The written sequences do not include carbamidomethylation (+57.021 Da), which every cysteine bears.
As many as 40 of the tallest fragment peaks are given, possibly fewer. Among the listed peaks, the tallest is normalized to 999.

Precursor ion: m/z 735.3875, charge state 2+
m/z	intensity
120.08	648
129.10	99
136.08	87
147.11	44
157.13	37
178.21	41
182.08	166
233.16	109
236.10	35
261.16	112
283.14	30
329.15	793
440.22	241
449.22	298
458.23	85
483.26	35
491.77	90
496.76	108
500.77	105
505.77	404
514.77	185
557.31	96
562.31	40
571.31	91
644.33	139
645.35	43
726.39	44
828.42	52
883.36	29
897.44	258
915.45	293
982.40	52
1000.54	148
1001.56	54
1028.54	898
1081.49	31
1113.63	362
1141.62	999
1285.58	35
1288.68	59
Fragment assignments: 182.08 y1; 329.15 y2; 644.33 b6; 828.42 b8; 915.45 b9; 458.23 b9^2; 1028.54 b10; 514.77 b10^2; 1141.62 b11; 571.31 b11^2; 1288.68 b12; 897.44 b9-H2O; 449.22 b9-H2O^2; 505.77 b10-H2O^2; 562.31 b11-H2O^2; 1000.54 a10; 1113.63 a11; 726.39 precursor-H2O^2; 233.16 internal-IF-CO; 261.16 internal-IF; 645.35 internal-PSSLIF; 120.08 Imm-F; 136.08 Imm-Y; 1001.56 a10 iso1
Call: LRASESPSSLIFY
ID confidence: 0.99
Modifications: none | Elemental formula: C67H104N16O21 | Calculated mass: 1468.7562 Da | Mass error: +2.9 ppm | Matched intensity: 85% | Bond coverage: 6 of 12 | Peptide ends: one end was not made by the enzyme | Stretches of unproven order: L1-S6, P7-S8

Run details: The sample: run type: standard; material: synthetic tryptic peptide pool. Instrument used: Orbitrap Fusion ETD. Fragmentation used: HCD. Source: synthetic peptides.